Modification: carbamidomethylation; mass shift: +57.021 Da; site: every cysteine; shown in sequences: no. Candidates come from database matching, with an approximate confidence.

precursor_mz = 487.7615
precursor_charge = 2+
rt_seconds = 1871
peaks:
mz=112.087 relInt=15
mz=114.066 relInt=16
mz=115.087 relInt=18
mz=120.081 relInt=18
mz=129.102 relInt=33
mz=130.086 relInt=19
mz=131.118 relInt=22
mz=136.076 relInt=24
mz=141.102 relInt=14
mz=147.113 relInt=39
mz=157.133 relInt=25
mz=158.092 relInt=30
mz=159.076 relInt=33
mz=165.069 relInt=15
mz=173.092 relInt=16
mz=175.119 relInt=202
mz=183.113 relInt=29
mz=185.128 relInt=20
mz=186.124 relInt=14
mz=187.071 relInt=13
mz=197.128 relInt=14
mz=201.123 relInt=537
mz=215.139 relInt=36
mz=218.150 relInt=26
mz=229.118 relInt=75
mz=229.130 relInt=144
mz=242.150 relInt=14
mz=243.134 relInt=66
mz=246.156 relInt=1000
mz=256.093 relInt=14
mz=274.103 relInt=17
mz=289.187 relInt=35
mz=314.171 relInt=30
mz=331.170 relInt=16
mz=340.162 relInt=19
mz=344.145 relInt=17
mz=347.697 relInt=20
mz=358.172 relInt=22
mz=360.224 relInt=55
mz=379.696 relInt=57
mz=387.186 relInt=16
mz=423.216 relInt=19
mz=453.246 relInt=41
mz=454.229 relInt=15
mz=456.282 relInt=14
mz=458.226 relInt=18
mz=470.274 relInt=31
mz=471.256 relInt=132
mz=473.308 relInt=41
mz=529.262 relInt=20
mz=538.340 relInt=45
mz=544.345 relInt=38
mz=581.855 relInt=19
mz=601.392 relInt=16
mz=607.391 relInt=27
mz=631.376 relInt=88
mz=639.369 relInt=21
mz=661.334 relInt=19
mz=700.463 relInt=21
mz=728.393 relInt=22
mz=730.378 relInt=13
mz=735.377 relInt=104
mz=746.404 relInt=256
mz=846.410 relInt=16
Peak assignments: 201.123 (a2), 746.404 (y8), 631.376 (y7), 229.118 (b2), 360.224 (y4), 473.308 (y5), 147.113 (y1), 544.345 (y6), 289.187 (y3), 129.102 (y1-H2O), 218.150 (y2), 728.393 (y8-H2O), 130.086 (y1-NH3), 344.145 (b3), 274.103 (internal-DSA), 387.186 (internal-LDSA), 256.093 (internal-DSA-H2O), 456.282 (y5-NH3)
First choice: DLDSAIAAAK
Match confidence: firm, 99%
Formula: C41H71N11O16; Monoisotopic mass: 973.5080 Da; Precursor error: +0.4 ppm; Intensity explained: 35%; Neutral mass: 973.508 Da; Order not shown by the fragments: D1-L2

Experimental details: Proteins were digested with trypsin. Fragment spectra were generated by HCD and measured on Orbitrap Exploris 480.